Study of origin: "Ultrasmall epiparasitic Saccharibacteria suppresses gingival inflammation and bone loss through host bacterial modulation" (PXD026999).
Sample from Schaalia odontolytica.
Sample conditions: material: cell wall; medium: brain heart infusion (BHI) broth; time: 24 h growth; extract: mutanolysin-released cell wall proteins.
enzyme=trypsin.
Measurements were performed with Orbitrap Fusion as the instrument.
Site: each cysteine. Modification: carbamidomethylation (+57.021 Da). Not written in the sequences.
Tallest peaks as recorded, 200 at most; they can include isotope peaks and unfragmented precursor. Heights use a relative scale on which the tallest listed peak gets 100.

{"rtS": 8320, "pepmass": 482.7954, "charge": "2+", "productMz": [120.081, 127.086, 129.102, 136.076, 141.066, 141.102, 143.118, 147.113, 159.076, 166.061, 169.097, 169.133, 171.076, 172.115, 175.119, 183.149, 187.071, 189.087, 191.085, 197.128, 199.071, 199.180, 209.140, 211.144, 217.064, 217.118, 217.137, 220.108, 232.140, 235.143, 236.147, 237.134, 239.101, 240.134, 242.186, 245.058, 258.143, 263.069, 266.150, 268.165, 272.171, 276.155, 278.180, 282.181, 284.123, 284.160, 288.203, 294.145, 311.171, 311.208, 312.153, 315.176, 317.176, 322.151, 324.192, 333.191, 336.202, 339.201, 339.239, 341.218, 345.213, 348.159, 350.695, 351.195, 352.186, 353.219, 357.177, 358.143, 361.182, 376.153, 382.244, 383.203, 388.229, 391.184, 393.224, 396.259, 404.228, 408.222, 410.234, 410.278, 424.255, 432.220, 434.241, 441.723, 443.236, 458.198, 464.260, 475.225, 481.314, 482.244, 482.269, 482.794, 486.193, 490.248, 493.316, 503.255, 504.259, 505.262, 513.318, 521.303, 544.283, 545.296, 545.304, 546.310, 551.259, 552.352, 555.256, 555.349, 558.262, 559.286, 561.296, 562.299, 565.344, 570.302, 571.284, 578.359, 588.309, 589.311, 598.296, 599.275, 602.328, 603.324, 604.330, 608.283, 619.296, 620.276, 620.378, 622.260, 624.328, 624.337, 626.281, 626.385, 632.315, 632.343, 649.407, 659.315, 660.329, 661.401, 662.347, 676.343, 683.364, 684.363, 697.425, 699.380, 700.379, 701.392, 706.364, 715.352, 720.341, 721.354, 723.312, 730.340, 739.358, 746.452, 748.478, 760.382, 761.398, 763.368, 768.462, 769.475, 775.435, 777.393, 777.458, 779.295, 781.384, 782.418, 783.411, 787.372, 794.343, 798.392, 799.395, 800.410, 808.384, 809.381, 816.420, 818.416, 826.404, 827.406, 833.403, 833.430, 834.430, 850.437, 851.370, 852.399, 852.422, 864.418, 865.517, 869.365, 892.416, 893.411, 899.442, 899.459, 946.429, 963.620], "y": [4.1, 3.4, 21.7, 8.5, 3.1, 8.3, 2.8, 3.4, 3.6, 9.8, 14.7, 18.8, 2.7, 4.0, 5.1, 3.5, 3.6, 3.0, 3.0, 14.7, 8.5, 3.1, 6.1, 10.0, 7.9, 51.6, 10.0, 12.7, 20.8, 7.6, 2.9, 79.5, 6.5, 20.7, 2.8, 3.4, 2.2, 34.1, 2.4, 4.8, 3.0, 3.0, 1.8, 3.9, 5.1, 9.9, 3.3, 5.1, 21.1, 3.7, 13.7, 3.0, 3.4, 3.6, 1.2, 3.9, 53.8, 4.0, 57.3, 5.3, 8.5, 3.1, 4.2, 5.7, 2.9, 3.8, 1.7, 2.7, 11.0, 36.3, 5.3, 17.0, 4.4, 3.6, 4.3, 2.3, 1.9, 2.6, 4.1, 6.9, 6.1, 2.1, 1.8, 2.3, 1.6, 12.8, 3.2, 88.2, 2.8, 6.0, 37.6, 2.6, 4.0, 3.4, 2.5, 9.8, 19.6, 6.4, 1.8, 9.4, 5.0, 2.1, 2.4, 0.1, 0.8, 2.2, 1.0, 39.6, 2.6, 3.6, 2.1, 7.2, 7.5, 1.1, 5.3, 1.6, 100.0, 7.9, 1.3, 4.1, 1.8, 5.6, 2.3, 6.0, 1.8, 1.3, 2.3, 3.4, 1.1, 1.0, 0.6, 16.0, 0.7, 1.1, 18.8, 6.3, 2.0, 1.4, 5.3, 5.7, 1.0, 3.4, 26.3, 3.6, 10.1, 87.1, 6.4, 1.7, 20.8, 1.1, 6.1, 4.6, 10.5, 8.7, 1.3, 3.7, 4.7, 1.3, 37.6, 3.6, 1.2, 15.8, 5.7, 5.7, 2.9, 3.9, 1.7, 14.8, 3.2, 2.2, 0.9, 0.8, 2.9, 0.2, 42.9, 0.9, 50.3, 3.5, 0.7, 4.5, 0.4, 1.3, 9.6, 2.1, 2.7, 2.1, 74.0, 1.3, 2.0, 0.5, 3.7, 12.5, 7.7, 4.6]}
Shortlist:
- VPAAAPLKPT | 0.99
Theoretical neutral mass: 963.5753 Da
Precursor error: +1.0 ppm
Matched intensity: 18%
Bond coverage: 7 of 9
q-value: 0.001
Neutral mass: 963.576 Da
Termini: one end was not made by the enzyme
Residues the ladder does not order: P6-L7, P9-T10
Annotated peaks:
* 217.118 = y2
* 345.213 = y3
* 555.349 = y5
* 278.180 = y5++
* 626.385 = y6
* 697.425 = y7
* 768.462 = y8
* 865.517 = y9
* 197.128 = b2
* 268.165 = b3
* 339.201 = b4
* 410.234 = b5
* 620.378 = b7
* 748.478 = b8
* 424.255 = y9-H2O++
* 169.133 = a2
* 311.208 = a4
* 382.244 = a5
* 482.794 = p++